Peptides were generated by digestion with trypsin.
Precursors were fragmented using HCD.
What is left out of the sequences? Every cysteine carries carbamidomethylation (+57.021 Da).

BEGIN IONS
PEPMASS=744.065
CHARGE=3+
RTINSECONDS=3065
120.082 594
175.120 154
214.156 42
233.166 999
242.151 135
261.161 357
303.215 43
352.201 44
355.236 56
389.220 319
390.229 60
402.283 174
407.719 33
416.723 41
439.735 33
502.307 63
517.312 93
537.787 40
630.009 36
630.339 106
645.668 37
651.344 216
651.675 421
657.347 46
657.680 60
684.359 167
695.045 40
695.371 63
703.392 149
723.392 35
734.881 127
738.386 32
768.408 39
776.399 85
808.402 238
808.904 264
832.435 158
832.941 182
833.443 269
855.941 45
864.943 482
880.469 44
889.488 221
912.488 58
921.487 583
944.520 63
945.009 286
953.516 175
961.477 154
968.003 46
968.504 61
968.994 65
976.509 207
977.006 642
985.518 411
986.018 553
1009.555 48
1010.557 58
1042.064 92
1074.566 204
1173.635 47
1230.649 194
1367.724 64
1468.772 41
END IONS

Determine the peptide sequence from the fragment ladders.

The precursor appears at m/z 744.065 with charge 3+; its neutral mass is 2229.173 Da.

y series, read from the C-terminus, starting from water plus a proton (19.018):
y1 175.120: +156.102 = R
y2 303.215: +128.095 = K
y3 402.283: +99.068 = V
y4 517.312: +115.029 = D
y5 703.392: +186.080 = W
y6 832.435: +129.043 = E
y7 961.477: +129.042 = E
y8 1074.566: +113.089 = L/I
y9 1173.635: +99.069 = V
y10 1230.649: +57.014 = G
y11 1367.724: +137.075 = H
y12 1468.772: +101.048 = T
Step from the final y ion to the whole peptide (MH+): 761.41 = an unread stretch

b series, read from the N-terminus, beginning at a proton (1.007):
b2 261.161: +260.154 = possibly F + L/I (order not shown)
b3 389.220: +128.059 = Q
b4 502.307: +113.087 = L/I

Across the two ladders, b 502.307 to the complement of y 1468.772: 260.11 = possibly L/I + M(+15.99), or P + Y (order not shown)

What the steps support is [260.154]QL[260.11]THGVLEEWDVKR; they leave the rest open. L is written for L/I.

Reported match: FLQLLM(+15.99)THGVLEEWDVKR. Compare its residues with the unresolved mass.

260.154 = FL (calculated 260.152)
260.11 = LM(+15.99) (calculated 260.119)
Its calculated mass is 2229.162 Da, and the precursor gives 2229.173.

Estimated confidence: confident, 99%
Matched peaks: 120.082 [immonium F], 175.120 [y1], 214.156 [internal LQ-CO], 233.166 [a2], 242.151 [internal LQ], 261.161 [b2], 303.215 [y2], 352.201 [y5²⁺], 355.236 [internal LQL], 389.220 [b3], 402.283 [y3], 407.719 [y6-H2O²⁺], 416.723 [y6²⁺], 502.307 [b4], 517.312 [y4], 537.787 [y8²⁺], 657.347 [y16³⁺], 657.680 [y16³⁺ iso1], 684.359 [y11²⁺], 695.045 [y17³⁺], 703.392 [y5], 734.881 [y12²⁺], 738.386 [parent-NH3³⁺], 776.399 [y13-CH4SO²⁺], 808.402 [y13²⁺], 808.904 [y13²⁺ iso1], 832.435 [y6], 832.941 [y14-CH4SO²⁺], 833.443 [y14-CH4SO²⁺ iso1], 855.941 [y14-H2O²⁺], 864.943 [y14²⁺], 889.488 [y15-CH4SO²⁺], 912.488 [y15-H2O²⁺], 921.487 [y15²⁺], 953.516 [y16-CH4SO²⁺], 961.477 [y7], 976.509 [y16-H2O²⁺], 977.006 [y16-NH3²⁺], 985.518 [y16²⁺], 986.018 [y16²⁺ iso1], 1042.064 [y17²⁺], 1074.566 [y8], 1173.635 [y9], 1230.649 [y10], 1367.724 [y11], 1468.772 [y12]